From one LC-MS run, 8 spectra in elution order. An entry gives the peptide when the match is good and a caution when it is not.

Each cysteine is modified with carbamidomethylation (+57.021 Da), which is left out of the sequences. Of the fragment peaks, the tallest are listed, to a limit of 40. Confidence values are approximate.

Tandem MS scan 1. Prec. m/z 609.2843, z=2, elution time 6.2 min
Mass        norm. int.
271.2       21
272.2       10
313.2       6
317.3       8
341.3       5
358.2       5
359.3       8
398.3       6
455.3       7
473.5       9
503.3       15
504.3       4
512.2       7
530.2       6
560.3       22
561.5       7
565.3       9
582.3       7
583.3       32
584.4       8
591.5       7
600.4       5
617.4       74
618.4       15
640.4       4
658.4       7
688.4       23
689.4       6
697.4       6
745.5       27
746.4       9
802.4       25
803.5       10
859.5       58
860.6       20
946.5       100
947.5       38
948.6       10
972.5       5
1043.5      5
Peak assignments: 317.3 = y3; 503.3 = y5; 560.3 = y6; 617.4 = y7; 688.4 = y8; 745.5 = y9; 802.4 = y10; 859.5 = y11; 946.5 = y12; 272.2 = b3; 359.3 = b4; 530.2 = b7; 658.4 = b9; 972.5 = b13; 1043.5 = b14; 341.3 = b4-H2O; 398.3 = b5-H2O; 455.3 = b6-H2O; 512.2 = b7-H2O; 583.3 = b8-H2O; 640.4 = b9-H2O; 697.4 = b10-H2O; 504.3 = y5 13C; 561.5 = y6 13C; 584.4 = b8-H2O 13C; 618.4 = y7 13C; 689.4 = y8 13C; 746.4 = y9 13C; 803.5 = y10 13C; 860.6 = y11 13C; 947.5 = y12 13C
Likeliest peptide: N[Deamidated]GVSGGGAGGGEAAR
Match confidence: highly likely
Precursor mass error: +8.9 ppm

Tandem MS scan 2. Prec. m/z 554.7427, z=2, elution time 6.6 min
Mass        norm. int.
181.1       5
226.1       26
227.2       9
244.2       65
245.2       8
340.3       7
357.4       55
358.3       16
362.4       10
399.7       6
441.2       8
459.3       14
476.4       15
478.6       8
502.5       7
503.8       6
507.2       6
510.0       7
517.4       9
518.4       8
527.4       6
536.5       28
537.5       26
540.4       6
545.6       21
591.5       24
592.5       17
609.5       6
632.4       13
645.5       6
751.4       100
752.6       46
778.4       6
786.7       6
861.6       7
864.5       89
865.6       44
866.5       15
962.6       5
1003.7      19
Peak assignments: 362.4 = y3; 476.4 = y4; 591.5 = y5; 751.4 = y6; 864.5 = y7; 244.2 = b2; 357.4 = b3; 517.4 = b4; 632.4 = b5; 459.3 = y4-NH3; 226.1 = b2-H2O; 340.3 = b3-NH3; 545.6 = parent-H2O++; 358.3 = b3 13C; 752.6 = y6 13C; 865.6 = y7 13C
Likeliest peptide: NELCDNNTK selected as M+1
Match confidence: almost certain

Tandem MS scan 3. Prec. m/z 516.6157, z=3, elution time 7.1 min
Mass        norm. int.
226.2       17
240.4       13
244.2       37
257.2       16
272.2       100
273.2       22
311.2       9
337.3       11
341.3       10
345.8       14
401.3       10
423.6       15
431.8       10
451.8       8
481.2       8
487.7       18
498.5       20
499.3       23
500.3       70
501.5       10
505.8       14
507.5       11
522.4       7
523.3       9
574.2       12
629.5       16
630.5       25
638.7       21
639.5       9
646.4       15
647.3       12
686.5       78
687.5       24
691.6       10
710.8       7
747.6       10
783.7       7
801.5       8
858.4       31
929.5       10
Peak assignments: 272.2 = y2; 500.3 = y4; 629.5 = y5; 686.5 = y6; 801.5 = y7; 858.4 = y8; 929.5 = y9; 646.4 = y13++; 710.8 = y14++; 257.2 = b2; 226.2 = b4++; 522.4 = b5; 345.8 = b7++; 747.6 = b8; 431.8 = b9++; 574.2 = b12++; 401.3 = y3 or y7++; 501.5 = y4 13C
Likeliest peptide: KKPPAPAGN[Deamidated]GEVEPR
Match confidence: almost certain
Precursor mass error: +9.6 ppm

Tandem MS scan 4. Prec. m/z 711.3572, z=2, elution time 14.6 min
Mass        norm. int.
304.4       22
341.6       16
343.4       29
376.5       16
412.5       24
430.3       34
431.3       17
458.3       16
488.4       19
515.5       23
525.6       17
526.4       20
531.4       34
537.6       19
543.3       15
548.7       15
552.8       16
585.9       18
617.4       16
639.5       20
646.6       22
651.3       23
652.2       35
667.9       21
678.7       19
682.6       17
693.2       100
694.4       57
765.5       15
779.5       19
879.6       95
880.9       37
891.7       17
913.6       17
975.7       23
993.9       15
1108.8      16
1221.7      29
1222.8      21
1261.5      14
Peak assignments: 304.4 = y2; 531.4 = y4; 678.7 = y5; 765.5 = y6; 879.6 = y7; 1221.7 = y10; 667.9 = y11++; 430.3 = b4; 543.3 = b5; 891.7 = b8; 412.5 = b4-H2O; 525.6 = b5-H2O; 526.4 = b5-NH3; 639.5 = b6-H2O; 515.5 = a5; 1222.8 = y10 13C
Likeliest peptide: SINDINSFNLER
Match confidence: almost certain
Precursor mass error: +3.6 ppm

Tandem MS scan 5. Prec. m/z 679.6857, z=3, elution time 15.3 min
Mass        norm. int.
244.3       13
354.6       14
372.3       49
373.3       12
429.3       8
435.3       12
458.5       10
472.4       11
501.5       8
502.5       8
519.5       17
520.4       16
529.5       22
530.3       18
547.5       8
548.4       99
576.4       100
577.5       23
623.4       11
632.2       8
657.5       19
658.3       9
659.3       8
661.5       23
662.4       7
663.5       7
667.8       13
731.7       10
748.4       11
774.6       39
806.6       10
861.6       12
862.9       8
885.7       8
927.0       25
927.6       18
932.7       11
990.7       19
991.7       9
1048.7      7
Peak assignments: 372.3 = y4; 519.5 = y5; 576.4 = y6; 774.6 = y8; 932.7 = y10; 927.0 = y17++; 429.3 = b4; 748.4 = b6; 861.6 = b7; 990.7 = b8; 731.7 = b13++; 501.5 = y5-H2O; 657.5 = y7-H2O; 373.3 = y4 13C; 577.5 = y6 13C; 658.3 = y7-H2O 13C; 991.7 = b8 13C
Likeliest peptide: ALEDYRIEN[Deamidated]GTVVGFPGAK
Match confidence: highly likely
Precursor mass error: +6.8 ppm

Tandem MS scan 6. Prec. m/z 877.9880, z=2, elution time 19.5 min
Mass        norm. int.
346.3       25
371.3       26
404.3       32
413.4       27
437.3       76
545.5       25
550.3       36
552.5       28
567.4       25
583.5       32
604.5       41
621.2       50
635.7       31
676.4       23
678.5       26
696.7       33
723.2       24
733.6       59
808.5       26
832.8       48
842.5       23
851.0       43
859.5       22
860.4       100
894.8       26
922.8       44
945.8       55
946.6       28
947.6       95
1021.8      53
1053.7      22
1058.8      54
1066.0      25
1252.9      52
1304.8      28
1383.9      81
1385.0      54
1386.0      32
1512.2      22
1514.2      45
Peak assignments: 404.3 = y3; 604.5 = y5; 733.6 = y6; 832.8 = y7; 945.8 = y8; 1058.8 = y9; 1383.9 = y12; 1512.2 = y13; 371.3 = b3; 583.5 = b5; 696.7 = b6; 922.8 = b8; 1021.8 = b9; 678.5 = b6-H2O; 894.8 = a8; 946.6 = y8 13C; 1385.0 = y12 13C
Likeliest peptide: IEQPDIILVESLEQK selected as M+1
Match confidence: almost certain

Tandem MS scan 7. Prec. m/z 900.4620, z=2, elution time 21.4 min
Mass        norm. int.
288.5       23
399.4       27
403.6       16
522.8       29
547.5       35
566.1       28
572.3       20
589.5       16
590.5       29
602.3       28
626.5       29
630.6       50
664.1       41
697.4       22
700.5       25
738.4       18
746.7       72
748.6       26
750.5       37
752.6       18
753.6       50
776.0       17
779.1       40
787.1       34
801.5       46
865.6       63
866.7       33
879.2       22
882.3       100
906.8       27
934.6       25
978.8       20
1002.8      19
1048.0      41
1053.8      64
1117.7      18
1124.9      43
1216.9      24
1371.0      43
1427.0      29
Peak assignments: 288.5 = y2; 589.5 = y5; 752.6 = y6; 865.6 = y7; 1053.8 = y9; 1124.9 = y10; 787.1 = y14++; 746.7 = b7; 934.6 = b9; 1048.0 = b10; 978.8 = y8-H2O; 403.6 = y3 or a4; 866.7 = y7 13C
Likeliest peptide: LLFGDEAGMLYSVDIR selected as M+1
Match confidence: almost certain

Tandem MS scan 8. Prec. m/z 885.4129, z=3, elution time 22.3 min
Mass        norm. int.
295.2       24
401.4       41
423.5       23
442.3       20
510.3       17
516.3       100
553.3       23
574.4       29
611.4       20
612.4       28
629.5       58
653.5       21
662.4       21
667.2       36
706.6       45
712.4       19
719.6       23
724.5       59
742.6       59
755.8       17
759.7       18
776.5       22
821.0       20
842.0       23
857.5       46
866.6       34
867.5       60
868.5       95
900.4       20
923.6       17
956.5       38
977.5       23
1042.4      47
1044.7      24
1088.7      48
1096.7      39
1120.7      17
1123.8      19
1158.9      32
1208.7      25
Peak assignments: 956.5 = y18++; 401.4 = b4; 516.3 = b5; 629.5 = b6; 742.6 = b7; 857.5 = b8; 977.5 = b19++; 1042.4 = b20++; 868.5 = y8-NH3; 611.4 = b6-H2O
Likeliest peptide: DALTDLLDDFGTDDGGFKGELPEGR selected as M+1
Match confidence: more likely than not

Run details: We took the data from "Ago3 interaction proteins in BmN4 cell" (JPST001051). Sample species: Bombyx mori. The study looks for proteins that co-immunoprecipitate with the PIWI protein Ago3 in silkworm BmN4 cells, to find a Vasa-like helicase acting in piRNA ping-pong amplification. Lysates prepared with or without 1 mM EDTA were immunoprecipitated with anti-Ago3 antibody and the bound proteins were identified by mass spectrometry. BmN4 lysate in Co-IP buffer with or without EDTA; anti-Ago3 antibody crosslinked to Protein G Dynabeads; SDS elution; nanoLC-MS/MS on LTQ Orbitrap Velos, positive mode, CID; Sequest HT search against UniProt Bombyx mori. Conditions of this sample: strain: BmN4; material: cell lysate; extract: anti-Ago3 immunoprecipitate. The sample was digested using trypsin. Precursors were fragmented using CID; instrument: LTQ Orbitrap Velos. Fragments were measured at unit resolution, so match them within 0.5 m/z.